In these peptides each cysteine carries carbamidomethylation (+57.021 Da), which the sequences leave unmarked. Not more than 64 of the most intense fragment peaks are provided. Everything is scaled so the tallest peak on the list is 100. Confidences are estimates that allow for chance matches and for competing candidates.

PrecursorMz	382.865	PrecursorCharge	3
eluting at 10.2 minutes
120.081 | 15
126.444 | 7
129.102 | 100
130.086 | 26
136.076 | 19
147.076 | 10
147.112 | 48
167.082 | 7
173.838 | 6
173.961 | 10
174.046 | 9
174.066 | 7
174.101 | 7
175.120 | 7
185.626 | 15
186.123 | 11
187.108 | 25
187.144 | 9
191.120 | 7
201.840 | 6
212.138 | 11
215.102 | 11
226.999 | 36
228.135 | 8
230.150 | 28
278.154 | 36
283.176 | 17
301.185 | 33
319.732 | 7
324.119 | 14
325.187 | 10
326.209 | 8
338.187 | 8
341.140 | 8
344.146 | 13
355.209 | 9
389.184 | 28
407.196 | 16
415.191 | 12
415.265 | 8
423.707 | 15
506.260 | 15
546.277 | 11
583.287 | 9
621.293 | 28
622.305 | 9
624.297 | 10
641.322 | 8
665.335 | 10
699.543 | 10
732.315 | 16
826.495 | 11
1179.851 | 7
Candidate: TKAPQDVEMK (secure, 99%)
Elemental formula: C48H83N13O17S
Calculated mass: 1145.5751 Da
Backbone bonds with an ion: 7 of 9
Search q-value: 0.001
Protein match: Uncharacterized protein C11orf98 (C11orf98, E9PRG8)
Protein's organism: Homo sapiens
Measured neutral mass: 1145.573 Da
What each peak is: 147.112 [y1] | 278.154 [y2] | 407.196 [y3] | 506.260 [y4] | 621.293 [y5] | 423.707 [y7++] | 230.150 [b2] | 301.185 [b3] | 641.322 [b6] | 129.102 [y1-H2O] | 130.086 [y1-NH3] | 389.184 [y3-H2O] | 732.315 [y6-NH3] | 415.191 [y7-NH3++] | 212.138 [b2-H2O] | 283.176 [b3-H2O] | 624.297 [b6-NH3] | 187.108 [int DV-CO] | 215.102 [int DV] | 344.146 [int DVE]

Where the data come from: The material is from Homo sapiens. Sample details: strain: HEK 293T; material: cells; extract: anti-Flag immunoprecipitate. Protein digestion was performed with trypsin. Fragment spectra were generated by HCD and measured on Orbitrap Exploris 480.